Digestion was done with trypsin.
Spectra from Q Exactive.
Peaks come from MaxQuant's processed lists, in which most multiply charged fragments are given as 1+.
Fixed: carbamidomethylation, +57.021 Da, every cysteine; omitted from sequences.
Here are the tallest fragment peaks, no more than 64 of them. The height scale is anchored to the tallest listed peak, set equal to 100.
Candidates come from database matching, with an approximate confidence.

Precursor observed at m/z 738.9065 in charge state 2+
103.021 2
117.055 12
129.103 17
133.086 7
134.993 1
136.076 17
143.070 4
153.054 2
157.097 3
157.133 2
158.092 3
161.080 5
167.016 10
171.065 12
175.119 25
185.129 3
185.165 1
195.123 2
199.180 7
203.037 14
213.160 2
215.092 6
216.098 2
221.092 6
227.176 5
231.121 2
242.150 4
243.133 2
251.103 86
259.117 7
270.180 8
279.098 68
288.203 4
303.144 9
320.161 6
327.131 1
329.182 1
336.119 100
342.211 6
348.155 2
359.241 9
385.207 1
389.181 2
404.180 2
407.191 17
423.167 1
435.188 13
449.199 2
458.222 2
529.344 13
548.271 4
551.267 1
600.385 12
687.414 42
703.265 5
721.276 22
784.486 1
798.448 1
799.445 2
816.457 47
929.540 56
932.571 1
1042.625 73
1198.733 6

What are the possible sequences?
1. DYGVLLESAGIALR (prob. 99%)

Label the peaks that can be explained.
129.10 -> int GV-CO, 136.08 -> imm(Y), 157.10 -> int GV, 157.13 -> int IA-CO, 158.09 -> y1-NH3, 175.12 -> y1, 185.13 -> int IA, 185.17 -> int VL-CO, 199.18 -> int LL-CO, 213.16 -> int VL, 216.10 -> int SAG, 221.09 -> int YG, 227.18 -> int LL, 242.15 -> int AGI, 243.13 -> int LE, 251.10 -> a2, 270.18 -> int GVL, 279.10 -> b2, 288.20 -> y2, 320.16 -> int YGV, 329.18 -> int SAGI, 336.12 -> b3, 342.21 -> y3-NH3, 359.24 -> y3, 407.19 -> a4, 435.19 -> b4, 529.34 -> y5, 548.27 -> b5, 600.39 -> y6, 687.41 -> y7, 798.45 -> y8-H2O, 816.46 -> y8, 929.54 -> y9, 1042.63 -> y10

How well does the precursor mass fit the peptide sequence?
Theoretical m/z = 738.9065, thus error = 0.0 ppm.